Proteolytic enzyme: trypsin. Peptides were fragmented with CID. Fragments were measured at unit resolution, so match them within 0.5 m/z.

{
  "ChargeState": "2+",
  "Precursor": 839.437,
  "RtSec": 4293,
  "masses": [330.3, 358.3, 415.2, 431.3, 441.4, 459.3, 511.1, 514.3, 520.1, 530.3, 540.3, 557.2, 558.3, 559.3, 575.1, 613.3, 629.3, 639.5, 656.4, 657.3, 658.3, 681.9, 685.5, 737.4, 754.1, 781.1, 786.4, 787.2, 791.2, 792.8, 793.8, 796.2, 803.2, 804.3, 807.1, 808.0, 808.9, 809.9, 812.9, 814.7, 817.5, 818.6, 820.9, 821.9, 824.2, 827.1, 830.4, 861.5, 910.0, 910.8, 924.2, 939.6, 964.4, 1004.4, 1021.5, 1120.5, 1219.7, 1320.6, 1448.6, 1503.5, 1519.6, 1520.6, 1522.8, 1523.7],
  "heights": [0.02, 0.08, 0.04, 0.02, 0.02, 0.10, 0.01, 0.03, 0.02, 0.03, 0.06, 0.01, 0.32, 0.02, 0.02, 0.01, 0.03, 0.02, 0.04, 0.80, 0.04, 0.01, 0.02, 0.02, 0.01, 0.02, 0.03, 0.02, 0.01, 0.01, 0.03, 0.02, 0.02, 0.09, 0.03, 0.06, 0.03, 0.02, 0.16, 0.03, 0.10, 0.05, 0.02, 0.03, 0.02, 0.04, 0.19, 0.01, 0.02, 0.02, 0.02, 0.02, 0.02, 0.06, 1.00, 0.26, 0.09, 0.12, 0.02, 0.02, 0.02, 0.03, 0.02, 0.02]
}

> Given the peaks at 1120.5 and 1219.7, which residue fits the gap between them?
The gap amounts to 99.2; the matching residue is valine (V) at residue mass 99.1.

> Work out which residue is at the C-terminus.
R (arginine).

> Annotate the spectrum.
827.1 is y6; 924.2 is y7; 1021.5 is y8; 1120.5 is y9; 1219.7 is y10; 1320.6 is y11; 358.3 is b1; 459.3 is b2; 558.3 is b3; 657.3 is b4; 1004.4 is y8-NH3; 540.3 is b3-H2O; 530.3 is a3; 629.3 is a4; 830.4 is precursor-H2O^2; 559.3 is b3+i; 658.3 is b4+i

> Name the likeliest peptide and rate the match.
[+229.1629]-QTVVPPPMC[+57.0215]TYR
Probability correct: 0.99